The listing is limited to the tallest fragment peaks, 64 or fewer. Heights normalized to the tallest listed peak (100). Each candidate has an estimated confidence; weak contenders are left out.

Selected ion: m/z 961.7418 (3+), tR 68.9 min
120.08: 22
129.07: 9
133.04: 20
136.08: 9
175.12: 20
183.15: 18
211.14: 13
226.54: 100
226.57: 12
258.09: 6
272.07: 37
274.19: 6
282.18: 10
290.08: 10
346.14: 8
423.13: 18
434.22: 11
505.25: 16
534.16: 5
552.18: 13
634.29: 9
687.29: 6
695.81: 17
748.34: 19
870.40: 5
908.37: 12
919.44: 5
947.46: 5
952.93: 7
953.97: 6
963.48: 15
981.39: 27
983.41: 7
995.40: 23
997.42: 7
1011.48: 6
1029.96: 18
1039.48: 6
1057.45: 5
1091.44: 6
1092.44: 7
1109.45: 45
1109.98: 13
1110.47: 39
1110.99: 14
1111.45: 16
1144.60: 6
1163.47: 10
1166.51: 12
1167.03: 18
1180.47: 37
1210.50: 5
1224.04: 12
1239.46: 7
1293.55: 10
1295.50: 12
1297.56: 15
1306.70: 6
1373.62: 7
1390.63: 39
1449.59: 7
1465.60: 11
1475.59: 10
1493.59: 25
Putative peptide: [Acetyl]-SC[Carbamidomethyl]FDLC[Carbamidomethyl]RPC[Carbamidomethyl]GPTPLANSC[Carbamidomethyl]NEAC[Carbamidomethyl]VR - confident, 99%
Modifications: acetylation on the N-terminus, carbamidomethylation on C2, carbamidomethylation on C6, carbamidomethylation on C9, carbamidomethylation on C18 and carbamidomethylation on C22
Chemical formula: C115H183N37O40S5
Error: +0.3 ppm
Bonds covered: 19 of 23
Measured neutral mass: 2882.204 Da
Order not shown by the fragments: S1-C2, P8-G10, P11-T12
Interpreted peaks:
y9	1109.45
y12	1390.63
y10	1180.47
b2-H2O	272.07
b7	981.39
b12	1493.59
y8	995.40
imm F	120.08
y1	175.12
imm C(cam)	133.04
y6	748.34
int C[Carbamidomethyl]FD	423.13
y18²⁺	1029.96
int PL-CO	183.15
y12²⁺	695.81
y4	505.25
y22²⁺	1297.56
int PL	211.14
b4	552.18
y19²⁺	1109.98
b10	1295.50
y21²⁺	1224.04
y20²⁺	1166.51
y7	908.37
y3	434.22
a12	1465.60
b12-H2O	1475.59
y11	1293.55
b2	290.08
y10-NH3	1163.47
int PLA	282.18
y5	634.29
y9-H2O isotope	1092.44
y12-NH3	1373.62
y12-NH3²⁺	687.29
int PC[Carbamidomethyl]	258.09
y9-H2O	1091.44
y2	274.19
b4-H2O	534.16

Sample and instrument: Recorded for this sample: material: tomb wall material. The digest was prepared with trypsin. The data come from Orbitrap Exploris 480.